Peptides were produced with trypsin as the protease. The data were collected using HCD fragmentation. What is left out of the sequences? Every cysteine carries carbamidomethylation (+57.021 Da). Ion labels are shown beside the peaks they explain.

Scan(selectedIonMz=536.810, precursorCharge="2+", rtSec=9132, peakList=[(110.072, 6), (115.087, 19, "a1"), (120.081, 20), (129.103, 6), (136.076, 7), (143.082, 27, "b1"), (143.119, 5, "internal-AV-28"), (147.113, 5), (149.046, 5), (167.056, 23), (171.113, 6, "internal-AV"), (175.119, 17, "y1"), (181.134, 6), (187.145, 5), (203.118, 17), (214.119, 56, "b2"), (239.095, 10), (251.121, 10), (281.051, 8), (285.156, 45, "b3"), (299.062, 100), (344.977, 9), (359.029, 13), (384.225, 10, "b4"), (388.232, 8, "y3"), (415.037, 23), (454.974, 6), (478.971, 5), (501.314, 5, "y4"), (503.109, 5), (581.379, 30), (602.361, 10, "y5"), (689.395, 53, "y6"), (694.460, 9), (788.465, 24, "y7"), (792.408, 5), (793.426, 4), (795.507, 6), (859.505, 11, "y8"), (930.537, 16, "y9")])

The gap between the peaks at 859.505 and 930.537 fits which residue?
The gap amounts to 71.032; the matching residue is alanine (A) at residue mass 71.037.

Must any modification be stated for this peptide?
Yes. To be listed: carbamylation on the N-terminus.

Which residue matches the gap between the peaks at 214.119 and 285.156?
Observed 71.037, residue mass 71.037, matched to alanine (A).

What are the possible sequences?
[Carbamyl]-VAAVSTIVNR [99%]

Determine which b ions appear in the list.
b1, b2, b3 and b4.

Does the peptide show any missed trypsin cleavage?
It has none.